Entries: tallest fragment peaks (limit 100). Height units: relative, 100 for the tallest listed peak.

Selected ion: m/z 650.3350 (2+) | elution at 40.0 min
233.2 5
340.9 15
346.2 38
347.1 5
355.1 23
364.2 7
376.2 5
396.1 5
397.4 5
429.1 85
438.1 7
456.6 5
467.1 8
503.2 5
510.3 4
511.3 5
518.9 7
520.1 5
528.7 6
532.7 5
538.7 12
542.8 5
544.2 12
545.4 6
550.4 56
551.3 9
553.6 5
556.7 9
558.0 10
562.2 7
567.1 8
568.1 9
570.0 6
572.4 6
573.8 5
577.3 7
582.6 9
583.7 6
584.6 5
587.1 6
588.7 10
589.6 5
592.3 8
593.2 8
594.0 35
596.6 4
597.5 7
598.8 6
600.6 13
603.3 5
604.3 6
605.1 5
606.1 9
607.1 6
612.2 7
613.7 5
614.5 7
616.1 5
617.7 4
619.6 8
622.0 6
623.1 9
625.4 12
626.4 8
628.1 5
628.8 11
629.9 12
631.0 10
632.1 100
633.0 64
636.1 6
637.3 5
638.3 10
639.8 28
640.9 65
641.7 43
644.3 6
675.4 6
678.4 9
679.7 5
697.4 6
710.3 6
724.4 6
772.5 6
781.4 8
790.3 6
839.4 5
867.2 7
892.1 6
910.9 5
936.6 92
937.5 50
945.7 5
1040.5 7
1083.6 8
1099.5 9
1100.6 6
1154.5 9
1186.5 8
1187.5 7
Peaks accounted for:
346.2  b3-H2O
364.2  b3
397.4  y3
510.3  y4
550.4  y9++
594.0  y10++
625.4  y5
640.9  precursor-H2O++
675.4  b6
724.4  y6
772.5  b7-H2O
790.3  b7
839.4  y7
936.6  y8
937.5  y8 iso1
1040.5  b9
1099.5  y9
1100.6  y9 iso1
1186.5  y10
1187.5  y10 iso1
Proposed peptide: ISM(diox)PDVDLHLK
How sure: 90%
Theoretical neutral mass: 1298.6540 Da | Precursor error: +1.1 ppm | Matched intensity: 33% | Bonds covered: 9 of 10 | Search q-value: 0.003 | Protein: Neuroblast differentiation-associated protein AHNAK (AHNAK, Q09666) | Precursor neutral mass: 1298.655 Da | Stretches of unproven order: L10-K11

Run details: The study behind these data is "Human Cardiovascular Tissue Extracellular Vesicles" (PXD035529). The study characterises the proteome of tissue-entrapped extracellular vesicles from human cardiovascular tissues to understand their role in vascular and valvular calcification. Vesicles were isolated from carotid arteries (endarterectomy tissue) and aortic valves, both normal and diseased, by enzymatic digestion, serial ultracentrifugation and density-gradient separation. The sample: organism: Homo sapiens; material: carotid artery tissue extracellular vesicles. The proteins had been digested by trypsin. Spectra were recorded on Orbitrap Fusion Lumos using CID fragmentation. MS2 resolution: low (0.5 m/z tolerance).